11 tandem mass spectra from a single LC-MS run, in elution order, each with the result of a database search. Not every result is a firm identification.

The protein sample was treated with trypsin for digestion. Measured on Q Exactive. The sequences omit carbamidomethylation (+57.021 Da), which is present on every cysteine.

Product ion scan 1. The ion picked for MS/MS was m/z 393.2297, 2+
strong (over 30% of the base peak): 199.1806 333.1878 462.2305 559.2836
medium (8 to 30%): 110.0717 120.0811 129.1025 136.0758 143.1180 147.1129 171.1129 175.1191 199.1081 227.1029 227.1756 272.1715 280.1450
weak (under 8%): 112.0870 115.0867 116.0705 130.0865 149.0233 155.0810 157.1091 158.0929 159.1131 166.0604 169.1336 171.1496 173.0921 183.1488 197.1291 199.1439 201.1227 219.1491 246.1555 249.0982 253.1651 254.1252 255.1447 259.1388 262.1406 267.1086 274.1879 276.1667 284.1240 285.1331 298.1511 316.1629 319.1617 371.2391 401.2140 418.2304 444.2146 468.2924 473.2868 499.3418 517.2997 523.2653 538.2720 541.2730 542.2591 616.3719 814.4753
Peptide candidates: {"LLPEGTR": "highly likely"}
Monoisotopic mass: 784.4443 Da
Explained intensity: 61%
Fragment ions:
y1	175.1191
y2	276.1667
y3	333.1878
y4	462.2305
y5	559.2836
y5 2+	280.1450
b2	227.1756
y1-H2O	157.1091
y1-NH3	158.0929
y2-NH3	259.1388
y3-NH3	316.1629
y5-H2O	541.2730
y5-NH3	542.2591
a2	199.1806
internal PE-CO	199.1081
internal PE	227.1029
internal PEG	284.1240
imm. R-NH3	112.0870

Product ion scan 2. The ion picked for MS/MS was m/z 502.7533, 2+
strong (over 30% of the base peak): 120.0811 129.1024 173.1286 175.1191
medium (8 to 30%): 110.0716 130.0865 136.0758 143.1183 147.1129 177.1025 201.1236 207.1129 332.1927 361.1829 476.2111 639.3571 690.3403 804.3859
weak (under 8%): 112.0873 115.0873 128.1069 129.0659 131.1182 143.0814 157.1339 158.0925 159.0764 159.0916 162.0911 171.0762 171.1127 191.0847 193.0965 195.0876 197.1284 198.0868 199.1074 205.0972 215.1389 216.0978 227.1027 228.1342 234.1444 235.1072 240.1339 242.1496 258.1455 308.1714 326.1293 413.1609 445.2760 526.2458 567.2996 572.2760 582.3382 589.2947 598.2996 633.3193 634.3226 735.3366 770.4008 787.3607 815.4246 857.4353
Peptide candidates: {"FSMGHIGQK": "almost certain"}
Monoisotopic mass: 1003.4909 Da
Explained intensity: 42%
Fragment ions:
y1	147.1129
y3	332.1927
y4	445.2760
y5	582.3382
y6	639.3571
y7	770.4008
y8	857.4353
b2	235.1072
y1-H2O	129.1024
y1-NH3	130.0865
y2-NH3	258.1455
a2	207.1129
internal GHI	308.1714
internal MGH	326.1293
internal SMGH	413.1609
imm. H	110.0716
imm. F	120.0811

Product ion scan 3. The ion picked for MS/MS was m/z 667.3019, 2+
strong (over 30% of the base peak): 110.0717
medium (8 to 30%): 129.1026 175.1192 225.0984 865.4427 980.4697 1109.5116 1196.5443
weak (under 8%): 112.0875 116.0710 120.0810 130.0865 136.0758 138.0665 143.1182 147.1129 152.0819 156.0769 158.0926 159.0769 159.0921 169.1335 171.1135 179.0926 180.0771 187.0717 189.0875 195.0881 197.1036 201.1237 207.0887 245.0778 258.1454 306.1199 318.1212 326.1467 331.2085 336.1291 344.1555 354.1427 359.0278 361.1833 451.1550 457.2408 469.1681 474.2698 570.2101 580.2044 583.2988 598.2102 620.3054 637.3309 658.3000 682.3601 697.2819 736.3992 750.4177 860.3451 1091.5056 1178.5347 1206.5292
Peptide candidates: unknown

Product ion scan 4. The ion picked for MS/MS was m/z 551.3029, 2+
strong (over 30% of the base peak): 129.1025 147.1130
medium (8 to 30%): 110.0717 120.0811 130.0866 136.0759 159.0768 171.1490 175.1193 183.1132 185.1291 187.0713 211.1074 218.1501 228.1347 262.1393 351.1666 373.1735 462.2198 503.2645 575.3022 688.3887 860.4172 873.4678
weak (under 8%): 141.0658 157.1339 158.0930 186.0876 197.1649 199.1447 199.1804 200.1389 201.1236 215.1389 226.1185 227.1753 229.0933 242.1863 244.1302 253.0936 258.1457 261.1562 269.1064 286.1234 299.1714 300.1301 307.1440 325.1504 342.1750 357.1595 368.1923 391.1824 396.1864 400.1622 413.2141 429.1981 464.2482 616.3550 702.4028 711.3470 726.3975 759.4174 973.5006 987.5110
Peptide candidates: none found
Seems to contain ions of: LNNAILAEDK (2+, m/z 550.80): y1 147.1130, b2 228.1347, y2 262.1393, b3 342.1750, y3 391.1824, b4 413.2141, y4 462.2198, y5 575.3022, y6 688.3887, y8 873.4678, y9 987.5110

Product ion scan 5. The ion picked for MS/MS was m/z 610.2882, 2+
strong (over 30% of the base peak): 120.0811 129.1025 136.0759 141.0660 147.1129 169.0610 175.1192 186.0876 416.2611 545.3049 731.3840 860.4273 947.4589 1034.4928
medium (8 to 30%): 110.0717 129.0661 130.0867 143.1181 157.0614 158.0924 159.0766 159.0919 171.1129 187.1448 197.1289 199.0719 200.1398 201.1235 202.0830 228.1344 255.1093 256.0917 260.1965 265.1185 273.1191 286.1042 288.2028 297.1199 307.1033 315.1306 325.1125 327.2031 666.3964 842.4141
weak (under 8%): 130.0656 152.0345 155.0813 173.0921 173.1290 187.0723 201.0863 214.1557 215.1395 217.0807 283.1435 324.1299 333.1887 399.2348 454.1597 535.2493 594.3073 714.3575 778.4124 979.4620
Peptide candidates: {"QGSSGIVWDDR": "less likely", "QGSSGLVWDDR": "less likely"}
I/L variants: identical fragment masses.
Fragment ions under the best match:
y1	175.1192
y7	860.4273
y8	947.4589
y9	1034.4928
b2	186.0876
b3	273.1191
y7-H2O	842.4141
b2-NH3	169.0610
b3-H2O	255.1093
b3-NH3	256.0917
a2	158.0924
imm. W	159.0919

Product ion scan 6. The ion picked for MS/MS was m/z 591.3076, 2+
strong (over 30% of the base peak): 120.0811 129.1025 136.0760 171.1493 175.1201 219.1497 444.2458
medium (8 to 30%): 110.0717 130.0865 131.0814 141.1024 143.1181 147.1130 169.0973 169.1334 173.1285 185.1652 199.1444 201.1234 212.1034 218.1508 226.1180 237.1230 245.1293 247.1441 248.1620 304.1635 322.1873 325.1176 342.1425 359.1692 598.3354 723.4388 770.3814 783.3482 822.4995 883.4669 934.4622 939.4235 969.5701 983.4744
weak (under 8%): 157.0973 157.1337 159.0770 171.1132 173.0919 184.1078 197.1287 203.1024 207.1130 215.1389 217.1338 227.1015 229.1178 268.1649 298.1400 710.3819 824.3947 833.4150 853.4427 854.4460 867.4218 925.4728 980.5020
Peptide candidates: {"VVSIEESGSFK": "about even"}
Fragment ions:
y1	147.1130
y7	783.3482
y9	983.4744
b2	199.1444
y1-H2O	129.1025
y1-NH3	130.0865
b3-H2O	268.1649
a2	171.1493
imm. F	120.0811

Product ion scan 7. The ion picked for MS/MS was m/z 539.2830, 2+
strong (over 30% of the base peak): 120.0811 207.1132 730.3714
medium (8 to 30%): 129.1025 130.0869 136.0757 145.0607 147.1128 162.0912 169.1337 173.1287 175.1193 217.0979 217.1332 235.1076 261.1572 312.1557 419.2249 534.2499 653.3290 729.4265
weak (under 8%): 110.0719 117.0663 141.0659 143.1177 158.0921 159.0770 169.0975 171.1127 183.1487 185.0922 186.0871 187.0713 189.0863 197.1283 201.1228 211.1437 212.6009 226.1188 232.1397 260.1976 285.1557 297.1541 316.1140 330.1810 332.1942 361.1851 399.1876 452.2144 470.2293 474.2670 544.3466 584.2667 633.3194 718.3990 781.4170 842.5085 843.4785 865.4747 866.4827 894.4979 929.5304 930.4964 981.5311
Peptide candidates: {"SPLFVDASNK": "highly likely"}
Monoisotopic mass: 1076.5502 Da
Explained intensity: 39%
Fragment ions:
y1	147.1128
y2	261.1572
y4	419.2249
y5	534.2499
y6	633.3194
b2	185.0922
b7	730.3714
y1-H2O	129.1025
y1-NH3	130.0869
y3-H2O	330.1810
imm. F	120.0811

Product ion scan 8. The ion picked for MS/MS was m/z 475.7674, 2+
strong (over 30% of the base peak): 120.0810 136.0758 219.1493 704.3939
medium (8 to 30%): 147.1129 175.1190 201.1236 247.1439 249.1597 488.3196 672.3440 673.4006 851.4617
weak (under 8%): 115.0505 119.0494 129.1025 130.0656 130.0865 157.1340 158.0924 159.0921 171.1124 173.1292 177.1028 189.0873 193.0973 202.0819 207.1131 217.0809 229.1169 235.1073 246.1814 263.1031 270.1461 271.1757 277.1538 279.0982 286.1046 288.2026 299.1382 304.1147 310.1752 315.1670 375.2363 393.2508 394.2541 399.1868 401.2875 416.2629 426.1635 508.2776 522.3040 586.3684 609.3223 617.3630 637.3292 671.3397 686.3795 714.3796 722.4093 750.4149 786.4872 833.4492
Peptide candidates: {"VFSESILR": "almost certain"}
Monoisotopic mass: 949.5233 Da
Explained intensity: 57%
Fragment ions:
y1	175.1190
y2	288.2026
y3	401.2875
y4	488.3196
y5	617.3630
y6	704.3939
y7	851.4617
b2	247.1439
y1-NH3	158.0924
y2-NH3	271.1757
y6-H2O	686.3795
y7-H2O	833.4492
a2	219.1493
internal SI-CO	173.1292
internal SE-CO	189.0873
internal SI	201.1236
internal FS-CO	207.1131
internal SE	217.0809
internal FS	235.1073
internal SES-H2O	286.1046
internal SES	304.1147
imm. F	120.0810

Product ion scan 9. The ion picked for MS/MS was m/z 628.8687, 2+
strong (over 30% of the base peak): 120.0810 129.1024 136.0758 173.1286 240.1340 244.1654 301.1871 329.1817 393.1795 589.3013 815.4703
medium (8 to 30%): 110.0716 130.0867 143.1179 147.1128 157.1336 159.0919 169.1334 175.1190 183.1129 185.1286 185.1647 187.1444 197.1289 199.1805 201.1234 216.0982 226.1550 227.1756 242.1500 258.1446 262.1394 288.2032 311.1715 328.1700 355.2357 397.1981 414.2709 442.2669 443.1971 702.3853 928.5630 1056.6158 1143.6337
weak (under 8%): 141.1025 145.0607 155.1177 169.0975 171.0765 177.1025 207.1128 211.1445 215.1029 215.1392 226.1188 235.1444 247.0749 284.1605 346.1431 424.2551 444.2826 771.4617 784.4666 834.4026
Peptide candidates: {"SQLLIM[Oxidation]TPIPK": "highly likely"}
Monoisotopic mass: 1255.7210 Da
Explained intensity: 33%
Fragment ions:
y1	147.1128
y2	244.1654
y7	815.4703
y8	928.5630
b2	216.0982
b3	329.1817
b4	442.2669
b6	702.3853
y1-H2O	129.1024
y1-NH3	130.0867
y2-H2O	226.1550
b3-H2O	311.1715
b4-H2O	424.2551
a3	301.1871
a4	414.2709
internal M[Oxidation]TP	346.1431
internal QLL	355.2357

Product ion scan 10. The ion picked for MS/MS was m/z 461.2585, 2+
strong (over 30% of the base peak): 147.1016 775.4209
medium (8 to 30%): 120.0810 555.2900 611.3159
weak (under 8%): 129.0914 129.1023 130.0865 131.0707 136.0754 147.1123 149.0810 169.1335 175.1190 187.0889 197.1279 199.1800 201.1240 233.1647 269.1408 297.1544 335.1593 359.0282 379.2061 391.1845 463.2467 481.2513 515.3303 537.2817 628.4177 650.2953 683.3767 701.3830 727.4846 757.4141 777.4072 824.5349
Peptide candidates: no peptide assigned

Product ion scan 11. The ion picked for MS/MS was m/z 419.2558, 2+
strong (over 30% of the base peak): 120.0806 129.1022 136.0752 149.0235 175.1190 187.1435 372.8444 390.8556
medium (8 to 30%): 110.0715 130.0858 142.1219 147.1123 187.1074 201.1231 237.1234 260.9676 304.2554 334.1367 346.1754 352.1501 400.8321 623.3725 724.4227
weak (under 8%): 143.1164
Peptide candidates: not identified